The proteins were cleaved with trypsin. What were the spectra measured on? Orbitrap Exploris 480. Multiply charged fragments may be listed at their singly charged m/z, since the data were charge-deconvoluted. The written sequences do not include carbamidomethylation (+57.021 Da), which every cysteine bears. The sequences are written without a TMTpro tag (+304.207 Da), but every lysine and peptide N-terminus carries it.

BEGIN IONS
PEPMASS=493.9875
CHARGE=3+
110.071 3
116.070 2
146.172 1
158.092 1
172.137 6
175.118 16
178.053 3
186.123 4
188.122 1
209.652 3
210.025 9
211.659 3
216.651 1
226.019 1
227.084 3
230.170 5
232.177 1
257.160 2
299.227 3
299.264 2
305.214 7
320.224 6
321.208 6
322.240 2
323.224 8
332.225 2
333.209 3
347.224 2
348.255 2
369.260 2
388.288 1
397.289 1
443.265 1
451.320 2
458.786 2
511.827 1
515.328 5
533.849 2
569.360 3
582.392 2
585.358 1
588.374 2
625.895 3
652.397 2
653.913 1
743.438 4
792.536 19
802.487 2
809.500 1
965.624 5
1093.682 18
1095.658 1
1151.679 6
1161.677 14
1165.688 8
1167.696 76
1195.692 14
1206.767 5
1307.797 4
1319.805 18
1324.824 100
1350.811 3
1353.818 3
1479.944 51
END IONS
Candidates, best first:
1) KVEQIVR, probability 90%
Modifications: only the fixed ones
Chemical formula: C54[13C]14H120N14[15N]4O17
Calculated monoisotopic mass: 1478.9430 Da
Precursor mass error: -1.6 ppm
Intensity explained: 23%
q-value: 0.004
What each peak is:
m/z 158.092: y1-NH3
m/z 175.118: y1
m/z 257.160: y2-NH3
m/z 305.214: whole tag
m/z 369.260: b1^2+
m/z 515.328: y4
m/z 743.438: y6
m/z 965.624: b3
m/z 1093.682: b4
m/z 1206.767: b5
m/z 1479.944: precursor